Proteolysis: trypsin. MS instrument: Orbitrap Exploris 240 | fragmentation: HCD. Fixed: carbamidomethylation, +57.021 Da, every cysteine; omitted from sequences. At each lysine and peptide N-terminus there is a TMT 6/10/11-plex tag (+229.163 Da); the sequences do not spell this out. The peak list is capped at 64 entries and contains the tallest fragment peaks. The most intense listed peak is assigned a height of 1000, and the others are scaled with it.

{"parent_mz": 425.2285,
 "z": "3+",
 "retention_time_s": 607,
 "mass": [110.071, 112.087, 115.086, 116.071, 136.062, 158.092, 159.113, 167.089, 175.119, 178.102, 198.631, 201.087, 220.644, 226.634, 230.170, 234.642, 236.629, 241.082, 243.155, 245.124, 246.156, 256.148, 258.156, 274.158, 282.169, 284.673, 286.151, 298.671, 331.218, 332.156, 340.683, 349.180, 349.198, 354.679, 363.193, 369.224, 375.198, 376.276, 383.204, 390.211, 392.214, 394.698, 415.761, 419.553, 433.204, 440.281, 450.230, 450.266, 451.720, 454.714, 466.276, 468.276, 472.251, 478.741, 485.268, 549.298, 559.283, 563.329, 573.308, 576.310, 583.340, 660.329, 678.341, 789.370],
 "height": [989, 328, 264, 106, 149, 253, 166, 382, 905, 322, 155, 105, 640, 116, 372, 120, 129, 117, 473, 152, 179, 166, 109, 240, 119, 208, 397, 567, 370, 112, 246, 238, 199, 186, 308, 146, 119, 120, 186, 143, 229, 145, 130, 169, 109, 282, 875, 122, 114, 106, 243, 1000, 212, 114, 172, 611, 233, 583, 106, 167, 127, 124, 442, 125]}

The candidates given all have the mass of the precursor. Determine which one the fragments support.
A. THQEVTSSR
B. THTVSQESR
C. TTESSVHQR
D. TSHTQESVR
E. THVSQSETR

A, namely THQEVTSSR. The number of matched b and y ions is 10 for A, 4 for B, 2 for C, 2 for D and 4 for E.

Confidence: 99%
What each peak is: 110.071 (imm. H) | 112.087 (imm. R-NH3) | 158.092 (y1-NH3) | 175.119 (y1) | 230.170 (cleaved tag) | 234.642 (b2++) | 245.124 (y2-NH3) | 298.671 (b3++) | 331.218 (b1) | 332.156 (y3-NH3) | 349.180 (y3) | 354.679 (b4-NH3++) | 363.193 (b4++) | 394.698 (y7-H2O++) | 419.553 (precursor-NH3+++) | 433.204 (y4-NH3) | 440.281 (a2) | 450.230 (y4) | 450.266 (b2-H2O) | 468.276 (b2) | 549.298 (y5) | 660.329 (y6-H2O) | 678.341 (y6) | 789.370 (y7-NH3)